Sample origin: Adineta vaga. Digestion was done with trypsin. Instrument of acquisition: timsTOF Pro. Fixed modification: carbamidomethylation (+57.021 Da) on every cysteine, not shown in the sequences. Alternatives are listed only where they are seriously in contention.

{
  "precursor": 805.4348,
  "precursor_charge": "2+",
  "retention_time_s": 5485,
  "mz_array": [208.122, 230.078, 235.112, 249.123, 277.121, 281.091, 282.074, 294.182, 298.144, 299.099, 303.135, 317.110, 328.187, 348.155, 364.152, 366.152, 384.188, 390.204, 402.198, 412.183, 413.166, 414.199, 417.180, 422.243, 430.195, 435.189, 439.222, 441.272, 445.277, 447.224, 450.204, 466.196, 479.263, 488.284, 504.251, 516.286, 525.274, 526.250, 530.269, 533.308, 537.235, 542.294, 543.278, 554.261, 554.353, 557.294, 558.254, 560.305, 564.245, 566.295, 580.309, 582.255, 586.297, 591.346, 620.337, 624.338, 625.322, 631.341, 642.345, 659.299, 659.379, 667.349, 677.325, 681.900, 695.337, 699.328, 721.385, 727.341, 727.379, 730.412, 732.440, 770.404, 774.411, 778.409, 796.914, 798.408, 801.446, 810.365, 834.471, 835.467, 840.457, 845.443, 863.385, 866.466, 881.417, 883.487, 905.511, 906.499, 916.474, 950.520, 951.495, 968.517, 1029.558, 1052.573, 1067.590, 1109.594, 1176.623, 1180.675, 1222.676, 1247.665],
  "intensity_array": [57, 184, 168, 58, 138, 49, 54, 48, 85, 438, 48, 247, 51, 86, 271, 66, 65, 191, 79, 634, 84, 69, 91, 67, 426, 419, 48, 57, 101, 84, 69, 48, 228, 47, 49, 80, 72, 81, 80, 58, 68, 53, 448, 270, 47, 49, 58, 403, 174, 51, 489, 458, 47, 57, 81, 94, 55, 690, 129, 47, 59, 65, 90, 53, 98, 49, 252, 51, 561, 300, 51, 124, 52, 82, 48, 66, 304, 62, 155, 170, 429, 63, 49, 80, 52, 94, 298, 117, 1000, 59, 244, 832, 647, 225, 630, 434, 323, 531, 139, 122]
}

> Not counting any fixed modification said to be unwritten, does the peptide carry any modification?
Modifications to report: none.

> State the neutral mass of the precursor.
Subtract 1.00728 from the m/z and multiply the result by 2: 1608.855 Da.

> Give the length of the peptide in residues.
14 residues in total.

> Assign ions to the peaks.
mz,ion
230.08,b2
249.12,int(FT)
294.18,y2
299.10,b3-H2O
317.11,b3
402.20,a4
412.18,b4-H2O
413.17,b4-NH3
422.24,y3
430.20,b4
479.26,y4
488.28,int(VQLF)
526.25,b5-NH3
543.28,b5
580.31,y5
624.34,b6-H2O
625.32,b6-NH3
642.35,b6
681.90,y12-H2O²⁺
727.38,y6
770.40,b7
796.91,precursor-NH3²⁺
840.46,y7
866.47,b8-NH3
883.49,b8
951.50,y8-NH3
968.52,y8
1067.59,y9
1180.68,y10

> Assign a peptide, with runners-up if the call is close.
NDSIIVQLFTGQFK (probable, 95%)
Likely interfering peptide: SFEAFIDAVADLNAK [z=2] - b3 364.15, b4 435.19, y4 445.28, y5 560.31, b5 582.26, y6 631.34, b6 695.34, y7 730.41, y8 801.45, b7 810.37, y9 916.47, y10 1029.56, y11 1176.62, y12 1247.67